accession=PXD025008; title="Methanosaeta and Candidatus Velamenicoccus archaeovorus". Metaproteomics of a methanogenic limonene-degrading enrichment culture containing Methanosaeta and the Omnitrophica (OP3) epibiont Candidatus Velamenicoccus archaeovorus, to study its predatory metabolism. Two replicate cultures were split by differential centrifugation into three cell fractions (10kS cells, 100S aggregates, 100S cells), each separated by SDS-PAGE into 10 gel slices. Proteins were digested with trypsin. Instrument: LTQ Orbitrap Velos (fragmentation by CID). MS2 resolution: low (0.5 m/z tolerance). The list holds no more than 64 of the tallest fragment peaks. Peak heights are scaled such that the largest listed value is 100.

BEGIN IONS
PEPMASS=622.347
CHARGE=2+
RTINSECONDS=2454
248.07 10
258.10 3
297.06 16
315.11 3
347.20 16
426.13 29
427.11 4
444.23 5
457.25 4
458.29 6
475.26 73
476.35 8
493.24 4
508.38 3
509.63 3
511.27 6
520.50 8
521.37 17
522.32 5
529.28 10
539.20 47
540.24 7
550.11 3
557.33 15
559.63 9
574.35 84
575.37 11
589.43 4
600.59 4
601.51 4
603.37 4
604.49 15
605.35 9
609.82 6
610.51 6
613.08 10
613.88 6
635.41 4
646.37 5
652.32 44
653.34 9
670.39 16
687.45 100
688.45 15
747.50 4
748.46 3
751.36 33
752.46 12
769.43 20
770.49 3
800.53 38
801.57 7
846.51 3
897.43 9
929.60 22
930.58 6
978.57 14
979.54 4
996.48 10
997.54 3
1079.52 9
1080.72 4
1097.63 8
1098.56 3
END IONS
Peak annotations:
248.07 → y2
347.20 → y3
475.26 → y4
574.35 → y5
687.45 → y6
800.53 → y7
929.60 → y8
315.11 → b3
444.23 → b4
670.39 → b6
769.43 → b7
897.43 → b8
996.48 → b9
1097.63 → b10
457.25 → y4-18
458.29 → y4-17
297.06 → b3-18
426.13 → b4-18
539.20 → b5-18
652.32 → b6-18
751.36 → b7-18
978.57 → b9-18
1079.52 → b10-18
529.28 → y9(2+) or a5
557.33 → b5 or y5-17
476.35 → y4 isotope
575.37 → y5 isotope
688.45 → y6 isotope
752.46 → b7-18 isotope
770.49 → b7 isotope
801.57 → y7 isotope
930.58 → y8 isotope
997.54 → b9 isotope
1080.72 → b10-18 isotope
1098.56 → b10 isotope
Possible sequences:
1. EGQELLVQVTK (99%)
Elemental formula: C54H94N14O19; Calculated mass: 1242.6820 Da; Bond coverage: 8 of 10; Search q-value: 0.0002; Residues the ladder does not order: E1-Q3